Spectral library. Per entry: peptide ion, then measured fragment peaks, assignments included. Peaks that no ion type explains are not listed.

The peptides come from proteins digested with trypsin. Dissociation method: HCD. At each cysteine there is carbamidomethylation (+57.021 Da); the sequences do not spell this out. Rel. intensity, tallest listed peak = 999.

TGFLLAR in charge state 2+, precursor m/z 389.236
74.061 390 a1
86.097 519 L/I immonium
112.088 23 R-NH3 immonium
120.081 999 F immonium
131.082 155 a2
157.134 30 internal LA-CO
158.093 43 y1-NH3
159.077 167 b2
175.119 212 y1
177.102 48 internal GF-CO
185.129 27 internal LA
199.181 26 internal LL-CO
205.098 32 internal GF
227.175 19 internal LL
229.130 51 y2-NH3
233.165 75 internal FL-CO
246.156 78 y2
261.159 50 internal FL
288.135 26 b3-H2O
306.145 69 b3
318.182 27 internal GFL
342.214 29 y3-NH3
359.240 287 y3
455.297 16 y4-NH3
472.325 327 y4
619.394 156 y5
676.415 148 y6
Match confidence: very high, 99%

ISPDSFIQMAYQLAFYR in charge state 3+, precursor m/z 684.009
173.128 190 a2
175.119 282 y1
201.124 328 b2
207.113 138 internal SF-CO
213.087 269 internal PD
235.106 132 internal SF
242.150 107 internal IQ
282.108 217 internal SPD-H2O
292.128 138 internal YQ
300.120 239 internal SPD
485.251 320 y3
556.290 856 y4
560.269 228 internal PDSFI
647.304 289 b6
669.370 999 y5
688.326 251 internal PDSFIQ
780.407 284 y6-NH3
797.433 498 y6
888.442 190 b8
960.496 689 y7
1031.527 478 y8
1162.564 360 y9
Match confidence: very high, 99%

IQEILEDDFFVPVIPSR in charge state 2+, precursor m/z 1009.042
175.120 142 y1
185.092 38 internal PS
197.129 78 internal VP
211.145 36 internal IP
215.140 57 internal EI-CO
225.124 81 b2-NH3
240.099 45 internal QE-H2O
242.150 284 b2
243.135 84 internal EI
258.109 128 internal QE
342.178 117 y3-NH3
353.184 45 b3-H2O
359.204 450 y3
371.194 437 b3
472.291 135 y4
484.278 168 b4
651.382 45 y6-NH3
668.410 999 y6
767.479 144 y7
914.546 113 y8
1061.606 156 y9
1176.636 82 y10
1291.667 190 y11
1420.724 226 y12
1421.716 252 y12 isotope
1533.793 258 y13
1775.936 78 y15
1776.946 143 y15 isotope
Match confidence: very high, 99%

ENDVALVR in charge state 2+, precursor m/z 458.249
72.082 823 V immonium
84.045 667 E-H2O immonium
86.097 999 L/I immonium
87.056 84 N immonium
88.040 92 D immonium
102.056 291 a1
175.119 576 y1
226.082 347 b2-H2O
257.161 133 y2-NH3
274.187 205 y2
286.139 85 internal DVA
328.191 67 y6-NH3(2+)
341.109 332 b3-H2O
359.120 69 b3
387.271 360 y3
440.177 64 b4-H2O
557.377 302 y5
672.405 309 y6
Match confidence: very high, 99%